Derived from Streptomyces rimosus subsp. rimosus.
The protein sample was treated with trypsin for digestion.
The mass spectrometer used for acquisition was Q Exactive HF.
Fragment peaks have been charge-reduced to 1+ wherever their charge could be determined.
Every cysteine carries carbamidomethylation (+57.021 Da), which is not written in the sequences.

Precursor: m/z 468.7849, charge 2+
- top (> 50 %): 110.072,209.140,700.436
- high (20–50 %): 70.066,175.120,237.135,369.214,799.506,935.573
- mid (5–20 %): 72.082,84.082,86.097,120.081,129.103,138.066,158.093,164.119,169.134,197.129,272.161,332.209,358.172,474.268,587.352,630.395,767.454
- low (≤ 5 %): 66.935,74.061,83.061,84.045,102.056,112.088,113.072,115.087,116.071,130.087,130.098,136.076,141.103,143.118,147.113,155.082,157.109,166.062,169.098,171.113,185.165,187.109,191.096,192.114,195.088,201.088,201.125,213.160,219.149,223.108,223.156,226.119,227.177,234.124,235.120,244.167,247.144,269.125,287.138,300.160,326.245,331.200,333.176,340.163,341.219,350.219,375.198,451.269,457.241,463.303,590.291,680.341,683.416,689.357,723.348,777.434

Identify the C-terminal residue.
That is arginine (R).

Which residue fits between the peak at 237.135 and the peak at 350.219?
Observed 113.084, residue mass 113.084, matched to leucine or isoleucine (L/I).

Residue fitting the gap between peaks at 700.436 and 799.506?
That is a gap of 99.070, so it matches valine (V) (residue mass 99.068).

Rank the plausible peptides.
HVLLVAER - very strong, 99%

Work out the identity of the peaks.
y1 (175.12) | y3 (375.20) | y4 (474.27) | y5 (587.35) | y6 (700.44) | y7 (799.51) | b2 (237.14) | b3 (350.22) | b4 (463.30) | y1-18 (157.11) | y1-17 (158.09) | y2-17 (287.14) | y3-17 (358.17) | y4-17 (457.24) | y6-17 (683.42) | b3-18 (332.21) | a2 (209.14) | VA-28 internal (143.12) | VA internal (171.11) | VL-28 internal (185.17) | AE internal (201.09) | VL internal (213.16) | LL internal (227.18) | VLL internal (326.25) | immonium V (72.08) | immonium E-18 (84.05) | immonium L/I (86.10) | immonium E (102.06) | immonium H (110.07) | immonium R-17 (112.09)